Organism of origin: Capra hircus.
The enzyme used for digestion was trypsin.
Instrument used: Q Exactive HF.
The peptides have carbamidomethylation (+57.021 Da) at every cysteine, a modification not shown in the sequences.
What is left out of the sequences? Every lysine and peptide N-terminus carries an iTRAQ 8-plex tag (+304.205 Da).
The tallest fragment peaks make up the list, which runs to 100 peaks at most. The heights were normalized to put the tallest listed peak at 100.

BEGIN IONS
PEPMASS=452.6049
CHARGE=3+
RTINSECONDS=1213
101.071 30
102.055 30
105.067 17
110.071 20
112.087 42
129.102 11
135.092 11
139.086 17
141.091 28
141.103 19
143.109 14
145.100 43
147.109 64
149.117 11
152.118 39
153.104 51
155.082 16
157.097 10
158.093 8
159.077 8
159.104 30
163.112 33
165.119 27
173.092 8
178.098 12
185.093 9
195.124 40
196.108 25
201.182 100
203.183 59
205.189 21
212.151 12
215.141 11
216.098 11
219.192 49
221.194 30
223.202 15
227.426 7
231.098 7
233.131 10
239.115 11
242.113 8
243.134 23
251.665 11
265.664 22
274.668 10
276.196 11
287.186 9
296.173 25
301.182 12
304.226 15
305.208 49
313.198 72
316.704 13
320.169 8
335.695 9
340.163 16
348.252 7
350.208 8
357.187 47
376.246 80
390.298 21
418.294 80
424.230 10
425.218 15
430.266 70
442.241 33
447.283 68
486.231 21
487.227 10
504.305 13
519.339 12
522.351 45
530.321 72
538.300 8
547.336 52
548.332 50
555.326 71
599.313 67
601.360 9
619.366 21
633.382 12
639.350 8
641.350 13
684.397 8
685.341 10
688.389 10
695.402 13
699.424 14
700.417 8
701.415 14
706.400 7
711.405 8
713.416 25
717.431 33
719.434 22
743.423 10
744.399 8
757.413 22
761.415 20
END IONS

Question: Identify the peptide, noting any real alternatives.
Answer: AATASQAK (confidence 98%)

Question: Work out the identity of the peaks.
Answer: Imm-Q 101.071, whole tag 305.208, a1 348.252, b1 376.246, b2 447.283, y2 522.351, b3-H2O 530.321, b3 548.332, b4-H2O 601.360, b4 619.366, y3-NH3 633.382, b5-H2O 688.389, b5 706.400, y4-H2O 719.434